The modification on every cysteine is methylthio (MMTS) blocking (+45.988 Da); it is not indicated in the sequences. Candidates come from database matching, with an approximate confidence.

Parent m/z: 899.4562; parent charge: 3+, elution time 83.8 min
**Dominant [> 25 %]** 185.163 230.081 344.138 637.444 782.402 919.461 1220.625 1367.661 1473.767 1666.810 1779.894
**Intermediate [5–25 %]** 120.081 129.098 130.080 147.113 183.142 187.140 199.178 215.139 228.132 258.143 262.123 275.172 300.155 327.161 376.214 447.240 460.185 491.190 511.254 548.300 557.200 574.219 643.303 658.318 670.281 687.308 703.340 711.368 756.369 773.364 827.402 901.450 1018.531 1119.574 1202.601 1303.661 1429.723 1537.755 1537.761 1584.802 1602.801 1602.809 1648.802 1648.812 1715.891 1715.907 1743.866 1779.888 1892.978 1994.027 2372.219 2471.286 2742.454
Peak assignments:
  147.11 y1
  275.17 y2
  548.30 y5
  711.37 y6
  782.40 y7
  919.46 y8
  1018.53 y9
  1119.57 y10
  1220.63 y11
  1367.66 y12
  1537.76 y14
  1666.81 y15
  1779.89 y16
  1892.98 y17
  1994.03 y18
  703.34 b6
  258.14 y2-NH3
  901.45 y8-H2O
  1303.66 y12-CH4SO
  1473.77 y14-CH4SO
  1602.81 y15-CH4SO
  1648.80 y15-H2O
  1715.89 y16-CH4SO
  185.16 a2
  215.14 TI internal
  228.13 IN internal
  300.16 IEG internal
  491.19 NDNF internal
  120.08 imm(F)
Top candidate: VINDNFTIIEGLM[Oxidation]TTVHAYTATQK
Certainty: very strong, 99%
Runners-up: none
PTMs: oxidation on M13
Theoretical neutral mass: 2695.3527 Da
Error: -2.2 ppm
Bond coverage: 15 of 23
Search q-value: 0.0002
Source protein: Glyceraldehyde-3-phosphate dehydrogenase (GAPDH, A0AAD8FZS8)
Residues: 161-184
Order taken from the database: V1-F6, G11-L12, T20-T22

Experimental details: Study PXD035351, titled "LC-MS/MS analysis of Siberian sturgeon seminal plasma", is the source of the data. Sample source (organism): Acipenser baerii. Proteomic characterisation of seminal plasma from mature male Siberian sturgeon after hormone-induced spermiation, combining gel-free LC-MS/MS with 2DE and blue native/SDS-PAGE. There are no experimental groups; six males were sampled and each sample was acquired over several MS1 scan ranges. Sample details: material: seminal plasma; treatment: LH-RH injection. Protease: trypsin. The experiment used Orbitrap Exploris 480 as its mass spectrometer.